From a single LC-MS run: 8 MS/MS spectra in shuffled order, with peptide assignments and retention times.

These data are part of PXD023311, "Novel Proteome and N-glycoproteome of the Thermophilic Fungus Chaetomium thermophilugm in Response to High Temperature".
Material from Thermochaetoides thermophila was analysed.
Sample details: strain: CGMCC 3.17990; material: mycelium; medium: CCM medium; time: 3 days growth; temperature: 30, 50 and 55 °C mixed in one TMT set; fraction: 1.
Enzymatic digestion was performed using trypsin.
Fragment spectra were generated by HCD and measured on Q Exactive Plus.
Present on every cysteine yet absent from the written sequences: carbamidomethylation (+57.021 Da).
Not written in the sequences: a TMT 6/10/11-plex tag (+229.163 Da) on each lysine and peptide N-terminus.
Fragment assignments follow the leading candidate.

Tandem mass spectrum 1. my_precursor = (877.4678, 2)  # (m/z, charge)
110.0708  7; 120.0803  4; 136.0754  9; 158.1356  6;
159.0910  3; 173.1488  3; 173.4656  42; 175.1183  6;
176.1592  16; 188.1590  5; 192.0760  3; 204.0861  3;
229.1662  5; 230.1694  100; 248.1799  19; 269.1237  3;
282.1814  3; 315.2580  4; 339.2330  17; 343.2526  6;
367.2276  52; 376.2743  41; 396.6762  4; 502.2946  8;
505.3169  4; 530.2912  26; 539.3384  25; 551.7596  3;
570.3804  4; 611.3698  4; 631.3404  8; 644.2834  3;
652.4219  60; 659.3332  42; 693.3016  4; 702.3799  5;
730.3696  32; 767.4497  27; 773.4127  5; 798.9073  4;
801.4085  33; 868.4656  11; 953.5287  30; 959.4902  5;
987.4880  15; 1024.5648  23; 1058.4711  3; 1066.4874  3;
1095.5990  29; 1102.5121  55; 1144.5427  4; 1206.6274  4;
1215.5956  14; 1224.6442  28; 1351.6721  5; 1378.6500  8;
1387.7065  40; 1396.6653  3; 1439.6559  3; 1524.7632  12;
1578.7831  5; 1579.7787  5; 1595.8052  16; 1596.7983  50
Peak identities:
immonium H: 110.0708
immonium Y: 136.0754
immonium W: 159.0910
whole tag: 230.1694
a1: 339.2330
b1: 367.2276
y1: 376.2743
a2: 502.2946
b2: 530.2912
y2: 539.3384
b7(2+): 551.7596
a3: 631.3404
y3: 652.4219
b3: 659.3332
a4: 702.3799
b4: 730.3696
y4: 767.4497
a5: 773.4127
b5: 801.4085
parent-H2O(2+): 868.4656
y5: 953.5287
a6: 959.4902
b6: 987.4880
y6: 1024.5648
y7: 1095.5990
b7: 1102.5121
y8-H2O: 1206.6274
b8: 1215.5956
y8: 1224.6442
b9: 1378.6500
y9: 1387.7065
Interpretation: HYEAAWDLYK
ID confidence: 0.99
Also possible: n/a
Elution time: 22.8 minutes

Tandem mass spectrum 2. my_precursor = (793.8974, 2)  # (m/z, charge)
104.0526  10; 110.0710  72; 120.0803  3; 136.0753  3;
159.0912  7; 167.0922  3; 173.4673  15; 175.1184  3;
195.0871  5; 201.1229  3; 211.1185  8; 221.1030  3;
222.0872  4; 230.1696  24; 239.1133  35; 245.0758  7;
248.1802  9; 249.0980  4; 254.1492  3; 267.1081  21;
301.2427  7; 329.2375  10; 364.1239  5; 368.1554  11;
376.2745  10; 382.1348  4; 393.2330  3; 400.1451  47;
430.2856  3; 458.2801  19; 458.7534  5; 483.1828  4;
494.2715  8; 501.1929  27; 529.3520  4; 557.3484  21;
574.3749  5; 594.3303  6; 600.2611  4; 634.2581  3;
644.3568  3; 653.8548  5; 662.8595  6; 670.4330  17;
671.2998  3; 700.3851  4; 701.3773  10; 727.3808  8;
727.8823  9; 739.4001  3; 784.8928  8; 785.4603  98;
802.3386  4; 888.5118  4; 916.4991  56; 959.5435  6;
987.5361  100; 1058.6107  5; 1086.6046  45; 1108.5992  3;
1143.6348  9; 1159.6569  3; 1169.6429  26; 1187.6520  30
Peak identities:
immonium M: 104.0526
immonium H: 110.0710
int VT: 201.1229
int TH-CO: 211.1185
int TH-H2O: 221.1030
whole tag: 230.1696
int TH: 239.1133
y2-H2O: 245.0758
int HE-H2O: 249.0980
int HE: 267.1081
a1: 301.2427
b1: 329.2375
int THE: 368.1554
y3-H2O: 382.1348
y3: 400.1451
a2: 430.2856
b2: 458.2801
y4-H2O: 483.1828
y4: 501.1929
a3: 529.3520
b3: 557.3484
y5: 600.2611
b10-H2O(2+): 653.8548
b10(2+): 662.8595
b4: 670.4330
y6: 671.2998
b11(2+): 727.3808
b11(2+)+i: 727.8823
parent-H2O(2+): 784.8928
b5: 785.4603
y7: 802.3386
b6: 916.4991
a7: 959.5435
b7: 987.5361
a8: 1058.6107
b8: 1086.6046
a9: 1159.6569
b9-H2O: 1169.6429
b9: 1187.6520
Interpretation: VEVLDMAVTHED
ID confidence: 0.99
Also possible: n/a
Elution time: 26.5 minutes

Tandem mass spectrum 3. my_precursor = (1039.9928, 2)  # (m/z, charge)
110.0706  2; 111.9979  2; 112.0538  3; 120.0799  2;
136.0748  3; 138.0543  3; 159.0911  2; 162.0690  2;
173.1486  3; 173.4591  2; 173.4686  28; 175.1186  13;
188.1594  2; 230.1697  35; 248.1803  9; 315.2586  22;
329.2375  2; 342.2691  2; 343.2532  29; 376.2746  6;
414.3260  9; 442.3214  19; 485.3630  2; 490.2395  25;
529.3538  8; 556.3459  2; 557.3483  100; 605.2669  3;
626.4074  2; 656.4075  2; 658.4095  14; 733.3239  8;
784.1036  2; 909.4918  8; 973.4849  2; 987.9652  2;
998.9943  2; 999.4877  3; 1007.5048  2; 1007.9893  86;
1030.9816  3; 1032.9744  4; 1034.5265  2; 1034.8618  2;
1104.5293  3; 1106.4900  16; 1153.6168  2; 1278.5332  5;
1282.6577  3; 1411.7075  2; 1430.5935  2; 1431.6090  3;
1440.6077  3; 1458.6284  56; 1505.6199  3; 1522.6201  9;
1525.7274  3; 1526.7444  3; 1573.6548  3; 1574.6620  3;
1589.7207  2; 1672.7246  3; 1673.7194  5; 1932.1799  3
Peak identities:
immonium W: 159.0911
y1: 175.1186
whole tag: 230.1697
a1: 315.2586
b1: 343.2532
a2: 414.3260
b2: 442.3214
y3: 490.2395
a3: 529.3538
b3: 557.3483
y4: 605.2669
y5: 733.3239
b7: 973.4849
parent-CH4SO(2+): 1007.9893
parent-H2O(2+): 1030.9816
b8: 1104.5293
y8: 1106.4900
b9-CH4SO: 1153.6168
y10: 1278.5332
b10-CH4SO: 1282.6577
y12-CH4SO: 1458.6284
y12: 1522.6201
b12-CH4SO: 1525.7274
y13-CH4SO: 1573.6548
y13-CH4SO+i: 1574.6620
b12: 1589.7207
y14-CH4SO: 1672.7246
y14-CH4SO+i: 1673.7194
Interpretation: IVDPM[+15.9949]GDMLEQDWER
ID confidence: 0.99
Also possible: n/a
Elution time: 28.2 minutes

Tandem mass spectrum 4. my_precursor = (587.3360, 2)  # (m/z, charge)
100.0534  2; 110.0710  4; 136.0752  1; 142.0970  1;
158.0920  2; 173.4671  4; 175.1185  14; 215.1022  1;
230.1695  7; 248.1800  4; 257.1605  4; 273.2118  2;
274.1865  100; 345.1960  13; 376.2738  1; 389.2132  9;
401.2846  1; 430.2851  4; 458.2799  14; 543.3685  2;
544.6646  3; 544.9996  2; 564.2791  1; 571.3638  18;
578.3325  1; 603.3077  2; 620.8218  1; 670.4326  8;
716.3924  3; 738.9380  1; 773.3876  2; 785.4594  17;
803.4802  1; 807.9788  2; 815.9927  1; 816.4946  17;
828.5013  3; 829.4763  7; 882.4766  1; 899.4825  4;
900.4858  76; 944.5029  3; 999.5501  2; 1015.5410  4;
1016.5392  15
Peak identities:
y1-NH3: 158.0920
y1: 175.1185
int VD: 215.1022
whole tag: 230.1695
y2-NH3: 257.1605
y2: 274.1865
b1: 345.1960
y3: 389.2132
a2: 430.2851
b2: 458.2799
a3: 543.3685
b3: 571.3638
parent-H2O(2+): 578.3325
y5: 603.3077
b4: 670.4326
y6: 716.3924
b5: 785.4594
y7: 829.4763
b6-H2O: 882.4766
b6: 900.4858
b7: 999.5501
Interpretation: DIIVDDVR
ID confidence: 0.99
Also possible: n/a
Elution time: 19.6 minutes

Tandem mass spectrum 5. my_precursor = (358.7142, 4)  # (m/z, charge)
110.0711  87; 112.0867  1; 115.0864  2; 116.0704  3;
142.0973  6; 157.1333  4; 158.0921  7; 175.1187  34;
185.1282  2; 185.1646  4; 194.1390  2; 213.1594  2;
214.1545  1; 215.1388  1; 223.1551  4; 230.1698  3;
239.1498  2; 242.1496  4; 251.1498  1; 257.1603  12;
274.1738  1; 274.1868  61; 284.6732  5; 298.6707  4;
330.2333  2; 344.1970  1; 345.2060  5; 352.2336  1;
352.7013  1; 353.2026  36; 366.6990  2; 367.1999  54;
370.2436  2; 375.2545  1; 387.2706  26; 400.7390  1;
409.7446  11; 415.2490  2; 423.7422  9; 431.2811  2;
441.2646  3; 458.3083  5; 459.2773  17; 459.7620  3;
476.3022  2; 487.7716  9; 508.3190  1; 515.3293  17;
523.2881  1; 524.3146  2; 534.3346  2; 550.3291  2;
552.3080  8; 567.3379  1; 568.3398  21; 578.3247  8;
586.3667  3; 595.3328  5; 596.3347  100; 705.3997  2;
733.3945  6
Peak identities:
immonium H: 110.0711
immonium R-NH3: 112.0867
int IA-CO: 157.1333
y1-NH3: 158.0921
y1: 175.1187
int IA: 185.1282
int IV-CO: 185.1646
y3(2+): 194.1390
int IV: 213.1594
int HI-CO: 223.1551
whole tag: 230.1698
int IAG: 242.1496
int HI: 251.1498
y2-NH3: 257.1603
y2: 274.1868
b3(2+): 298.6707
a1: 330.2333
b4(2+): 367.1999
y3-NH3: 370.2436
y3: 387.2706
b5(2+): 423.7422
a2: 431.2811
b2-H2O: 441.2646
y4: 458.3083
b2: 459.2773
b7(2+): 487.7716
y5: 515.3293
b8(2+): 523.2881
a3: 568.3398
b3-H2O: 578.3247
y6: 586.3667
b3: 596.3347
a4: 705.3997
b4: 733.3945
Interpretation: QTHHIAGAIVR
ID confidence: 0.99
Also possible: n/a
Elution time: 7.4 minutes

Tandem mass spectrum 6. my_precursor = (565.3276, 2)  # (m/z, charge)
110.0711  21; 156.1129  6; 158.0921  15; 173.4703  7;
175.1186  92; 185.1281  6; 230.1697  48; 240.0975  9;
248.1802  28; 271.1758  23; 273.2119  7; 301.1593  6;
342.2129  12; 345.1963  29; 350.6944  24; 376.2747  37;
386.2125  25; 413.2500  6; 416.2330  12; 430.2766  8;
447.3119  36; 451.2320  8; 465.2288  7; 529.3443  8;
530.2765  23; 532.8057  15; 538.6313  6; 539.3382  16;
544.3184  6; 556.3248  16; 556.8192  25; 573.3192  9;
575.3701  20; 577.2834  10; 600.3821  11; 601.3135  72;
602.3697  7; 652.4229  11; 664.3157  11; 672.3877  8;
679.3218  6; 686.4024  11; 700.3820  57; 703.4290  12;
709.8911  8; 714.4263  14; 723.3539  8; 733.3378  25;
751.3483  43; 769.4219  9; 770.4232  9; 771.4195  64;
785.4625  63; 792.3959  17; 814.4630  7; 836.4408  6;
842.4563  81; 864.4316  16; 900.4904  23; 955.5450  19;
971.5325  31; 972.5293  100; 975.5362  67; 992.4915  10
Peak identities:
y1-NH3: 158.0921
y1: 175.1186
int AL: 185.1281
whole tag: 230.1697
y2-NH3: 271.1758
y3-NH3: 342.2129
b1: 345.1963
y4-NH3: 413.2500
b2: 416.2330
y4: 430.2766
y5: 529.3443
b3: 530.2765
parent-H2O(2+): 556.3248
parent-NH3(2+): 556.8192
a4: 573.3192
y6: 600.3821
b4: 601.3135
a5: 672.3877
b5: 700.3820
y7: 714.4263
b6: 771.4195
y8: 785.4625
a7: 814.4630
b7: 842.4563
b8: 955.5450
Interpretation: DANAVAALR
ID confidence: 0.99
Also possible: n/a
Elution time: 15.0 minutes

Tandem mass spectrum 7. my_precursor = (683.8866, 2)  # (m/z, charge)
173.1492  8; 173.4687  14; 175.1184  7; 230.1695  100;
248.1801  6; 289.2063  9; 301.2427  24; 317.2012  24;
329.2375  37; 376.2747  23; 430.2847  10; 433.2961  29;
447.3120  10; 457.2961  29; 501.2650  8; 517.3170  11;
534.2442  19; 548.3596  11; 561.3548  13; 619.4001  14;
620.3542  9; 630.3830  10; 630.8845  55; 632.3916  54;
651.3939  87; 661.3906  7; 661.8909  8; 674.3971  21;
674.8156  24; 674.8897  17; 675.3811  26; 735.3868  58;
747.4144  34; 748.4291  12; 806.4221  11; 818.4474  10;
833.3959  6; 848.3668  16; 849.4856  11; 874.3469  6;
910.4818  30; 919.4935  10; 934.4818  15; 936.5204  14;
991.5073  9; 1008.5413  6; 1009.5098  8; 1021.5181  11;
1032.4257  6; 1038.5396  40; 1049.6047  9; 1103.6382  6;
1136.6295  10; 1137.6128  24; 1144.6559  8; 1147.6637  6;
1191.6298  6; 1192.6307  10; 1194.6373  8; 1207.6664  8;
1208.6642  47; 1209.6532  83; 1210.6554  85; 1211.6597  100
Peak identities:
whole tag: 230.1695
a1: 301.2427
b1: 329.2375
y1: 376.2747
y2: 433.2961
b2: 457.2961
y3: 561.3548
b3: 620.3542
y4: 632.3916
parent-H2O(2+): 674.8897
parent-NH3(2+): 675.3811
b4: 735.3868
y5: 747.4144
b5: 806.4221
y6: 910.4818
b6: 934.4818
b7: 991.5073
y7-NH3: 1021.5181
y7: 1038.5396
Interpretation: VQYDAQGK
ID confidence: 0.99
Also possible: n/a
Elution time: 13.0 minutes

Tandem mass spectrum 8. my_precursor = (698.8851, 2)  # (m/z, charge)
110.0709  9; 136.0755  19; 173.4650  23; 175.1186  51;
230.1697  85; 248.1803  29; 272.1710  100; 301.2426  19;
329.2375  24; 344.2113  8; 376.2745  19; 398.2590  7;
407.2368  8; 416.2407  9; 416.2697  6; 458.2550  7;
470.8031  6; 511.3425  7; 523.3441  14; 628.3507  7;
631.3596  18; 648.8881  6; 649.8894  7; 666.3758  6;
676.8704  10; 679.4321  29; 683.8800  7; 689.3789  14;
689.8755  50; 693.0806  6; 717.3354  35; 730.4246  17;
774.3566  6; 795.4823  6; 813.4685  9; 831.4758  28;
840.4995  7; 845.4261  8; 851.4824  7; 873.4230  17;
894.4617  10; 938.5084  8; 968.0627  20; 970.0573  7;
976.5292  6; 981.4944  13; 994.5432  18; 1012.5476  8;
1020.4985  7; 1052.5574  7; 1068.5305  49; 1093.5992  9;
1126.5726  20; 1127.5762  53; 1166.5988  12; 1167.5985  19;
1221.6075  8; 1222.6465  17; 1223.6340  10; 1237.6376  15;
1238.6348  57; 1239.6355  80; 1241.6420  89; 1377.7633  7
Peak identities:
immonium Y: 136.0755
y1: 175.1186
whole tag: 230.1697
a1: 301.2426
b1: 329.2375
b2-H2O: 398.2590
b2: 416.2697
b5: 631.3596
parent-H2O(2+): 689.8755
b6: 730.4246
b7-H2O: 813.4685
b7: 831.4758
y8: 894.4617
b8-H2O: 976.5292
y9: 981.4944
b8: 994.5432
y10: 1068.5305
b9: 1093.5992
b10: 1222.6465
Interpretation: VSSGAVTYVER
ID confidence: 0.99
Also possible: n/a
Elution time: 15.5 minutes